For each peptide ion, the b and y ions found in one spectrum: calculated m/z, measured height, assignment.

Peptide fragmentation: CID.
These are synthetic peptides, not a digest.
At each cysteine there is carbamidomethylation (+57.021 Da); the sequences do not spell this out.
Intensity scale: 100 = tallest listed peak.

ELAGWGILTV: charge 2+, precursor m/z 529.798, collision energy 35
219.134	37	y2+
243.134	7	b2+
314.171	17	b3+
332.218	52	y3+
371.193	13	b4+
445.302	7	y4+
502.324	100	y5+
557.272	78	b5+
614.293	3	b6+
688.403	3	y6+
727.377	80	b7+
745.424	17	y7+
816.461	3	y8+
840.461	72	b8+
929.545	27	y9+
941.509	45	b9+

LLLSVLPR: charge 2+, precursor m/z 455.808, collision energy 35
227.175	47	b2+
272.172	17	y2+
340.259	18	b3+
342.724	19	y6++
385.256	44	y3+
399.266	3	y7++
427.292	12	b4+
484.324	19	y4+
526.360	19	b5+
571.356	53	y5+
639.444	10	b6+
684.440	100	y6+
797.524	2	y7+

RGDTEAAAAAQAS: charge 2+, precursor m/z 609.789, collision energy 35
305.146	3	y3+
376.183	5	y4+
386.683	3	b8++
422.201	14	b9++
447.220	5	y5+
457.720	25	b10++
518.257	3	y6+
521.749	21	b11++
557.268	100	b12++
559.247	2	b5+
589.294	1	y7+
630.284	2	b6+
701.321	7	b7+
772.358	13	b8+
843.396	18	b9+
914.433	10	b10+
1042.491	5	b11+

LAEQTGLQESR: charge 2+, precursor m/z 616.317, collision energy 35
185.128	5	b2+
262.151	21	y2+
314.171	10	b3+
391.194	35	y3+
395.706	7	y7++
442.230	17	b4+
459.736	7	y8++
519.252	61	y4+
524.257	37	y9++
543.277	30	b5+
559.775	12	y10++
600.299	13	b6+
632.336	21	y5+
689.358	100	y6+
713.383	19	b7+
790.405	77	y7+
841.441	17	b8+
918.464	38	y8+
970.484	15	b9+
1047.506	18	y9+
1057.516	5	b10+
1118.544	3	y10+

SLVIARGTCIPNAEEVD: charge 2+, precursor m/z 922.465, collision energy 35
491.198	2	y4+
640.414	16	b6+
641.850	1	b12++
677.369	3	b13++
697.436	2	b7+
741.890	5	b14++
772.872	5	y14++
773.331	74	y7+
798.483	12	b8+
806.412	30	b15++
822.406	2	y15++
855.946	49	b16++
878.949	3	y16++
886.415	14	y8+
958.514	15	b9+
1046.446	4	y9+
1071.598	100	b10+
1147.494	2	y10+
1168.651	1	b11+
1204.515	3	y11+
1282.694	3	b12+
1353.731	6	b13+
1360.616	2	y12+
1431.653	2	y13+
1482.773	5	b14+

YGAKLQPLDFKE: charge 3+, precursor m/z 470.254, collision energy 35
148.060	7	y1+
210.616	3	b4++
221.092	8	b2+
269.629	2	y4++
276.155	10	y2+
292.129	3	b3+
326.171	13	y5++
331.187	15	b6++
374.697	100	y6++
379.713	36	b7++
420.224	10	b4+
423.224	47	y3+
436.255	31	b8++
438.727	5	y7++
493.769	20	b9++
495.269	2	y8++
533.308	10	b5+
538.251	87	y4+
559.316	7	y9++
567.303	5	b10++
594.835	44	y10++
623.346	100	y11++
631.351	26	b11++
651.335	12	y5+
661.367	49	b6+
748.388	48	y6+
1133.599	2	b10+

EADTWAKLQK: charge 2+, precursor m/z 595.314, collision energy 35
388.255	33	y3+
417.162	7	b4+
437.761	33	y7++
495.274	40	y8++
516.350	33	y4+
530.793	33	y9++
587.388	100	y5+
674.278	13	b6+
773.467	60	y6+
874.515	40	y7+
915.457	13	b8+
989.541	20	y8+
1043.516	33	b9+

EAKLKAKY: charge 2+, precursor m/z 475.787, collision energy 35
182.081	20	y1+
385.250	100	b7++
411.266	40	y7++
622.392	40	y5+

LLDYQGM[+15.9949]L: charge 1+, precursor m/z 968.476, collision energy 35
279.137	3	y2+
336.159	6	y3+
342.202	11	b3+
464.217	34	y4+
505.266	10	b4+
627.281	40	y5+
633.324	58	b5+
690.346	23	b6+
742.308	41	y6+
837.381	100	b7+
855.392	10	y7+